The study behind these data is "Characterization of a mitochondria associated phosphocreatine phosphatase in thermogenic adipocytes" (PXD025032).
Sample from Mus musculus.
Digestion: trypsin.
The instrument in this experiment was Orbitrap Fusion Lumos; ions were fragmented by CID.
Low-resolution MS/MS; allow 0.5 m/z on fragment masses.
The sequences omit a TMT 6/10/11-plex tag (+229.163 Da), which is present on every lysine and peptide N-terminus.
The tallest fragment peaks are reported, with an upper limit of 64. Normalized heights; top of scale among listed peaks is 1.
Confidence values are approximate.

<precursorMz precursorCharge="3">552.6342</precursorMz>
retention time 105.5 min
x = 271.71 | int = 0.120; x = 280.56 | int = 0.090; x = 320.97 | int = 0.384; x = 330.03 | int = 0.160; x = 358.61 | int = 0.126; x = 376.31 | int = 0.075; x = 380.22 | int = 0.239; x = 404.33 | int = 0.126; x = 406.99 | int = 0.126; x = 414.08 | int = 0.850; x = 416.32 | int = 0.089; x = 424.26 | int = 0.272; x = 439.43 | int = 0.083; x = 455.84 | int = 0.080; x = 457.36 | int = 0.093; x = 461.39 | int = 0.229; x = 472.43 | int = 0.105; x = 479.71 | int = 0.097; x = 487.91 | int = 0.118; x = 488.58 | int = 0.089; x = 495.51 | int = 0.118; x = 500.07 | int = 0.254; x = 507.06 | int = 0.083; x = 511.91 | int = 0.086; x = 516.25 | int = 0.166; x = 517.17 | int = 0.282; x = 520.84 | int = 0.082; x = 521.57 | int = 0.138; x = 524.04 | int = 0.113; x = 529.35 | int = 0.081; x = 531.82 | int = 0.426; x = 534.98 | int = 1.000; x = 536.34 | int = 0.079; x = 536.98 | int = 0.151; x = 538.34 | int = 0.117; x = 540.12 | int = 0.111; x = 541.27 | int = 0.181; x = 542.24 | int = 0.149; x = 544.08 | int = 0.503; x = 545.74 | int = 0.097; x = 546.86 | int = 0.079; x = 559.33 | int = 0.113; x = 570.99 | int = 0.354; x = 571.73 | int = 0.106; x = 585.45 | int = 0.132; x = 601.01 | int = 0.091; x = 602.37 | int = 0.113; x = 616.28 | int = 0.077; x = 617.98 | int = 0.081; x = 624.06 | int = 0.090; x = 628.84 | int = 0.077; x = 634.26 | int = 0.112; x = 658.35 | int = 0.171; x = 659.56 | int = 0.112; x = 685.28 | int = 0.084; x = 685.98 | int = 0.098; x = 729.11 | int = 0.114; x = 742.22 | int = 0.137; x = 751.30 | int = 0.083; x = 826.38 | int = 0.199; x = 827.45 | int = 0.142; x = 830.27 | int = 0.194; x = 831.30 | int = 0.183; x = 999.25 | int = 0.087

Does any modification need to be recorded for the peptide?
Modifications to report: none.

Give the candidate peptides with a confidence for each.
1. NQSVGDPNVDLIR | 98%

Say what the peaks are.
{"414.08": "y7^2", "570.99": "b9^2", "826.38": "y7", "830.27": "b6", "541.27": "b3-H2O", "658.35": "b4", "516.25": "y4", "559.33": "b3"}

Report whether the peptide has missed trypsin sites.
Missed cleavages: none.